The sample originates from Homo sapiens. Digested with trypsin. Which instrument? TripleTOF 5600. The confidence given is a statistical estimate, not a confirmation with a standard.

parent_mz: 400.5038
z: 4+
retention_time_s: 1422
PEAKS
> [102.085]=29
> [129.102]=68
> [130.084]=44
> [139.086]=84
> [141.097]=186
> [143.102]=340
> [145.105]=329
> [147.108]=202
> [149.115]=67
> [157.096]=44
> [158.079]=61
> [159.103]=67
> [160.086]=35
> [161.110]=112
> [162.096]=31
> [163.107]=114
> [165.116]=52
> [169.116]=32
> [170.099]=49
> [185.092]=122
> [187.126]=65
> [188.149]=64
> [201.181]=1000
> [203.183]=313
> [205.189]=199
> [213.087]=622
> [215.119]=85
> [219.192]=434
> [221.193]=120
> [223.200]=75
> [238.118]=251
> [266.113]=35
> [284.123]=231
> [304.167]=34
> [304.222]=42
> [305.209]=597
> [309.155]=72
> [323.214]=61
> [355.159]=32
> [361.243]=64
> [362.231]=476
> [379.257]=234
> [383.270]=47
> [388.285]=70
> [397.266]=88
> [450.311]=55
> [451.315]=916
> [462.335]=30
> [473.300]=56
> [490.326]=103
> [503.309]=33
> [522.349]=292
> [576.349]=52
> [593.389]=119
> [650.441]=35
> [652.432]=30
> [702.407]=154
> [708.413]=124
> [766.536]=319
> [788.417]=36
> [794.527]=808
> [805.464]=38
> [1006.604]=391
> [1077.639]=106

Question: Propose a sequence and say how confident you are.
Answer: [+304.2054]-GK[+304.2054]PDAAK[+304.2054]
Certainty: very high
Could also be: none found

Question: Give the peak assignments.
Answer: 451.32 -> y1, 522.35 -> y2, 593.39 -> y3, 708.41 -> y4, 805.46 -> y5, 362.23 -> b1, 794.53 -> b2, 1006.60 -> b4, 1077.64 -> b5, 766.54 -> a2, 284.12 -> int(PDA), 355.16 -> int(PDAA), 305.21 -> tag ion

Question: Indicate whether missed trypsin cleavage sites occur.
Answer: Zero missed sites.

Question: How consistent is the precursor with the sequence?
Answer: Against the calculated m/z of 400.5053, the error is -3.7 ppm.

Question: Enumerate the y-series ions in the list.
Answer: y1, y2, y3, y4 and y5.